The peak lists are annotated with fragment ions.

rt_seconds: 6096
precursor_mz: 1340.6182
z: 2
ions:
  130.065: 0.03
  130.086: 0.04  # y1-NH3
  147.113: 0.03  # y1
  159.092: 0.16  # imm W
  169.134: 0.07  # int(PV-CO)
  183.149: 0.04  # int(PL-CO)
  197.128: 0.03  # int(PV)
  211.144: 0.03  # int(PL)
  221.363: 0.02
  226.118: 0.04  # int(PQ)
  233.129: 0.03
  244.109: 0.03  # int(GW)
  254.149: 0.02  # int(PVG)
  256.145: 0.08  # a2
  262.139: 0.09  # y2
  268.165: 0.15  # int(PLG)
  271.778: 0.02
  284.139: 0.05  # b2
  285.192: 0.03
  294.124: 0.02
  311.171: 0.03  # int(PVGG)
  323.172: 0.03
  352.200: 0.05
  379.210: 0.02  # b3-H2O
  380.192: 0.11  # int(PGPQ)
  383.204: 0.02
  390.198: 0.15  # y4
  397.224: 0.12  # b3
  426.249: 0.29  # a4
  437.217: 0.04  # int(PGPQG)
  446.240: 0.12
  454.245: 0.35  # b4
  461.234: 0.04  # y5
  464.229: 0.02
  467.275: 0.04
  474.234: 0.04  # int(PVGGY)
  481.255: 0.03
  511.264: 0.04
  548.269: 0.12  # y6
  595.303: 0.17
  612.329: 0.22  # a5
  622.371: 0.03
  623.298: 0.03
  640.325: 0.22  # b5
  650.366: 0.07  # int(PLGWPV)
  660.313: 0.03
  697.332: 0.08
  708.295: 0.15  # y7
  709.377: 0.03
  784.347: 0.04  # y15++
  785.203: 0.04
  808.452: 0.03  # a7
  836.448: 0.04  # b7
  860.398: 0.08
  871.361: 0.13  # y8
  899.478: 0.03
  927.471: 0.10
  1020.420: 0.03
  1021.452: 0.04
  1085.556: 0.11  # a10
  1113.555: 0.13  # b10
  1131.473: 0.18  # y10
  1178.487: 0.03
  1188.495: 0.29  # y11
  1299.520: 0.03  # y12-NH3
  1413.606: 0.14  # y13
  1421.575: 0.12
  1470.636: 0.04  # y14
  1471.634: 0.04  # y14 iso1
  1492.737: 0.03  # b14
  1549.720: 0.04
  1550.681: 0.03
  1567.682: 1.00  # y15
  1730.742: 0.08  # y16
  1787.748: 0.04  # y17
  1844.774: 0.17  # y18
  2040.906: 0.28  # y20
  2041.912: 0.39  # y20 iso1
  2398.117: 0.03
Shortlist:
#1 WPLGWPVGGYPGPQGPYYC[Carbamidomethyl]SAGADK (very high)
PTMs: carbamidomethylation on C19 | Elemental formula: C126H170N30O34S | Error: +0.1 ppm | Source protein: Glutamine synthetase (KK1_005408, A0A151U0G8) | Location: 201-225 | Observed mass: 2679.222 Da

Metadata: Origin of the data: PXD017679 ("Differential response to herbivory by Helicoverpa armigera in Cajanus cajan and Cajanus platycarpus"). Sampled organism(s): Cajanus cajan. The digest was prepared with trypsin. The instrument was Q Exactive HF.